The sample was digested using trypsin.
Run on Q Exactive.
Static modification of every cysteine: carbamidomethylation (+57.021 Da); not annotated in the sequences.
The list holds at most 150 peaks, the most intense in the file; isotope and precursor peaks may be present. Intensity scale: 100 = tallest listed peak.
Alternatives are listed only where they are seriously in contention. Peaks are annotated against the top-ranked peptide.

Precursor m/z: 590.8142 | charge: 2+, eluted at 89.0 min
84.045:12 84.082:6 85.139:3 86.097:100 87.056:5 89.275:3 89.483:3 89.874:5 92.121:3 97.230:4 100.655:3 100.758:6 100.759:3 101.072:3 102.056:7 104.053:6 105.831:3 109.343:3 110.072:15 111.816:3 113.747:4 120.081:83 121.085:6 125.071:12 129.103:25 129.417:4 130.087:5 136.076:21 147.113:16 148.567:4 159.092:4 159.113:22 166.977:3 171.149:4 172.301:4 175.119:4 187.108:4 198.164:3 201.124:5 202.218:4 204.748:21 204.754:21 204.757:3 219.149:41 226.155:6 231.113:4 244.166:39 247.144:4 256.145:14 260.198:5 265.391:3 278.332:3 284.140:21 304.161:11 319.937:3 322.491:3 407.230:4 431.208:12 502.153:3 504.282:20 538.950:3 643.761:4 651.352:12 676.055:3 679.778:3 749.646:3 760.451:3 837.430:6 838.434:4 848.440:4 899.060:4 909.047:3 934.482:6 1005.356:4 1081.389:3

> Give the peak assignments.
147.11 y1; 244.17 y2; 407.23 y3; 504.28 y4; 651.35 y5; 837.43 y6; 934.48 y7; 247.14 b2; 129.10 y1-H2O; 130.09 y1-NH3; 226.16 y2-H2O; 219.15 a2; 431.21 PWF internal; 84.08 immonium K-NH3; 120.08 immonium F; 136.08 immonium Y; 159.09 immonium W; 121.09 immonium F 13C; 838.43 y6 13C

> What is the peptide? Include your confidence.
FVPWFPYPK (prob. 0.99)

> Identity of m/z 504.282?
mz=504.282; ion=y4; description=the last 4 residues (PYPK), charge 1+

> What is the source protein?
Brefeldin A-inhibited guanine nucleotide-exchange protein 2 (ARFGEF2, A0A1Q9C4K3, Symbiodinium microadriaticum), residues 1240 to 1248.

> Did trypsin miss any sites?
Zero.